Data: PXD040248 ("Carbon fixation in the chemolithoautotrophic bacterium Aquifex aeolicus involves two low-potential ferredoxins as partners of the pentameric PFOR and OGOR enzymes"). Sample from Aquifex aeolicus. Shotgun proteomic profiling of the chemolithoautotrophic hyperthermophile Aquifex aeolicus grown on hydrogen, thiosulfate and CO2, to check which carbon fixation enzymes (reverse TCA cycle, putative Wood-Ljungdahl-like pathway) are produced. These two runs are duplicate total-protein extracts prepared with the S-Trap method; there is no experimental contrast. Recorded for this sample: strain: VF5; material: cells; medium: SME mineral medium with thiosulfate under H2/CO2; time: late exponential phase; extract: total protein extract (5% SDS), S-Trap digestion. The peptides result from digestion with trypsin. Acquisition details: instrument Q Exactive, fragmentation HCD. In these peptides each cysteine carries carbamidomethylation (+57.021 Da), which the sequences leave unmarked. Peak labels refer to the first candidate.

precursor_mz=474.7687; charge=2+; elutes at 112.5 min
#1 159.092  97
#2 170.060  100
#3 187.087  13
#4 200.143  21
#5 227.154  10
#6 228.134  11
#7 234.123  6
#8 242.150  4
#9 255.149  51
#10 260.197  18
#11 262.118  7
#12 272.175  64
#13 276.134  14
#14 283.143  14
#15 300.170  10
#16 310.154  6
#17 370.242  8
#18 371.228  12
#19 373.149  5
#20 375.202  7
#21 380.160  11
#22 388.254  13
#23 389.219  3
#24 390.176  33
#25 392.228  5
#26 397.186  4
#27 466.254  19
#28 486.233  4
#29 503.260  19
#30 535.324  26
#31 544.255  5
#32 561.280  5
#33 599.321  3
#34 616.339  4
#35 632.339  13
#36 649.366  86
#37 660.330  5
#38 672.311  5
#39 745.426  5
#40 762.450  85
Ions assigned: imm(W) 159.092; internal LN 228.134; internal NF-CO 234.123; internal QI 242.150; y2 260.197; internal NF 262.118; a2 272.175; internal FQ 276.134; b2 300.170; y3-H2O 370.242; y3-NH3 371.228; internal LNF 375.202; y3 388.254; internal FQI 389.219; internal NFQ 390.176; b3-NH3 397.186; p-NH3++ 466.254; internal LNFQ 503.260; y4 535.324; b4-NH3 544.255; b4 561.280; y5-NH3 632.339; y5 649.366; b5-NH3 672.311; y6-NH3 745.426; y6 762.450
Top hit: WLNFQIK
Probability: 99%
Precursor mass error: -0.0 ppm | Matched intensity: 70% | Protein match: Small ribosomal subunit protein bS6 (rpsF, O66474) | Neutral mass: 947.523 Da